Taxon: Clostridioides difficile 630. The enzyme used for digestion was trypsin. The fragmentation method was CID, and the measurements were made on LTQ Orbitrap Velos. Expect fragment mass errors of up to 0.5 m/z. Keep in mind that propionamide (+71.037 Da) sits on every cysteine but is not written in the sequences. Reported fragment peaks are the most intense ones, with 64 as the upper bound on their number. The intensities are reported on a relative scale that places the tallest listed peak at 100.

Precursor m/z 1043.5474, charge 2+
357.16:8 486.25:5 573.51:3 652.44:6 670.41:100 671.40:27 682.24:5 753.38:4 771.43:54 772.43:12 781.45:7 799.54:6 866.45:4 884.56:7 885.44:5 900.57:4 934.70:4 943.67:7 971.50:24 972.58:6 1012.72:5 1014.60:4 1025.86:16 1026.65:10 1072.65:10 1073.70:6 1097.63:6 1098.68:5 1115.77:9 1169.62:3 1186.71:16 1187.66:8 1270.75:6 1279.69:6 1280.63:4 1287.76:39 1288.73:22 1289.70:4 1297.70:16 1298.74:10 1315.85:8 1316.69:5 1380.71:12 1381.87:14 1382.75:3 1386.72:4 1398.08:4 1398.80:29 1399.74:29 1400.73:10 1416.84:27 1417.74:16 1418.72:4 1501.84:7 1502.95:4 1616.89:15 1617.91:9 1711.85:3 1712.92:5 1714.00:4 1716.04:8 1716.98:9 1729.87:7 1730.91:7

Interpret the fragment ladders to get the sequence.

The precursor at m/z 1043.5474 with charge 2+ has a neutral mass of 2085.080 Da.

y ions read from the C-terminal end; the starting point is water plus a proton (19.018):
y? 486.25: +467.23 = a gap of unknown composition
y? 573.51: +87.26 = S
y? 670.41: +96.90 = P
y? 771.43: +101.02 = T
y? 884.56: +113.13 = L/I
y? 971.50: +86.94 = S
y? 1072.65: +101.15 = T
y? 1186.71: +114.06 = N
y? 1287.76: +101.05 = T
y? 1386.72: +98.96 = V
y? 1501.84: +115.12 = D
y? 1616.89: +115.05 = D
y? 1716.04: +99.15 = V
End of the y ladder to MH+: 370.05 = a gap of unknown composition

b ladder from the N-terminus, baseline proton = 1.007:
b? 799.54: +798.53 = a gap of unknown composition
b? 900.57: +101.03 = T
b? 1014.60: +114.03 = N
b? 1115.77: +101.17 = T
b? 1315.85: +200.08 = a gap that fits A + E, or L/I + S, or T + V (order open)
b? 1416.84: +100.99 = T
b? 1729.87: +313.03 = a gap of unknown composition
From the last b ion up to MH+ less water: 338.21 = a gap of unknown composition

Across the two ladders, b 1729.87 to the complement of y 486.25: 129.03 = E

Combined: [gap 370.05]VDDVTNTSLTPSE[gap 338.21]. These steps give only the mass of each gap. L = Leu or Ile.

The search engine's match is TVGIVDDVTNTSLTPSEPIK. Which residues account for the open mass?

370.05 = TVGI (calculated 370.222)
338.21 = PIK (calculated 338.232)
The whole peptide comes to 2085.084 Da, against 2085.080 measured.

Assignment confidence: 99%
Fragment ions:
  670.41 y6
  771.43 y7
  1287.76 y12
  1398.80 b14-H2O
  1416.84 b14
  671.40 y6 iso1
  971.50 y9
  1288.73 y12 iso1
  1297.70 b13-H2O
  1417.74 b14 iso1
  1186.71 y11
  1616.89 y15
  772.43 y7 iso1
  1072.65 y10
  1617.91 y15 iso1
  1716.98 y16 iso1
  1115.77 b11
  1716.04 y16
  1315.85 b13
  1187.66 y11 iso1
  884.56 y8
  1501.84 y14
  1730.91 b17 iso1
  781.45 b8-H2O
  1729.87 b17
  943.67 y18^2
  1073.70 y10 iso1
  1097.63 b11-H2O
  972.58 y9 iso1
  1270.75 y12-NH3
  652.44 y6-H2O
  799.54 b8
  1316.69 b13 iso1
  885.44 y8 iso1
  1712.92 b17-NH3
  486.25 y4
  1714.00 b17-NH3 iso1
  900.57 b9
  1014.60 b10
  1502.95 y14 iso1
  1386.72 y13
  573.51 y5
  1169.62 y11-NH3
  1711.85 b17-H2O